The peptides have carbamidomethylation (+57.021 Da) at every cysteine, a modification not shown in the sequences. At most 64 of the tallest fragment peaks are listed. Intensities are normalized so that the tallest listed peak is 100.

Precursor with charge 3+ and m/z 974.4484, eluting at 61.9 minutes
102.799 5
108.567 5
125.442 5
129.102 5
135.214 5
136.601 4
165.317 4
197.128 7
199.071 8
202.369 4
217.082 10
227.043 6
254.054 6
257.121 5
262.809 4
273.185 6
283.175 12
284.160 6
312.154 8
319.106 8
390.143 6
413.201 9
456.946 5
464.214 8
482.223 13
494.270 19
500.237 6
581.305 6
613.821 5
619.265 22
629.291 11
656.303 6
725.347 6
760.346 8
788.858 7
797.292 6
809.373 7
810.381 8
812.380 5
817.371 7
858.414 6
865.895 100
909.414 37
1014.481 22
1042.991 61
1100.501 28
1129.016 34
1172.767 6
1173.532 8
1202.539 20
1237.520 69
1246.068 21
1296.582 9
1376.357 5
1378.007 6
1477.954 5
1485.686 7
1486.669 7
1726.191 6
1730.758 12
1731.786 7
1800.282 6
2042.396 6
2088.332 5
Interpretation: ESLTSFGN[+0.9840]GPLSPGGPGKPGGGGGGSGSSSMSR
Reliability: high, 90%
Modifications: deamidation on N8
Monoisotopic mass: 2920.3257 Da
Precursor error: -0.8 ppm
Explained intensity: 67%
Bond coverage: 14 of 32
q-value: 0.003
Precursor neutral mass: 2920.323 Da
Residues the ladder does not order: E1-S2, P10-L11, P16-K18, P19-R33
Peak assignments: 1237.52 y15; 619.27 y15²⁺; 760.35 y18²⁺; 788.86 y19²⁺; 817.37 y20²⁺; 865.90 y21²⁺; 909.41 y22²⁺; 1014.48 y24²⁺; 1042.99 y25²⁺; 1100.50 y26²⁺; 1129.02 y27²⁺; 1202.54 y28²⁺; 1246.07 y29²⁺; 1296.58 y30²⁺; 217.08 b2; 199.07 b2-H2O; 312.15 b3-H2O; 413.20 b4-H2O; 500.24 b5-H2O; 1173.53 b12-H2O; 283.18 internal PGK; 494.27 internal PGGPGK

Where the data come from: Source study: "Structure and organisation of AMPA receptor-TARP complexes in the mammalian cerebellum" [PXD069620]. The analysed material came from Sus scrofa domesticus. Sample details: material: cerebellar synaptosome AMPA receptor complexes; treatment: GluA4 nanobody (Nb74) pull-down. Cleavage enzyme: trypsin. These are HCD spectra acquired on Q Exactive Plus.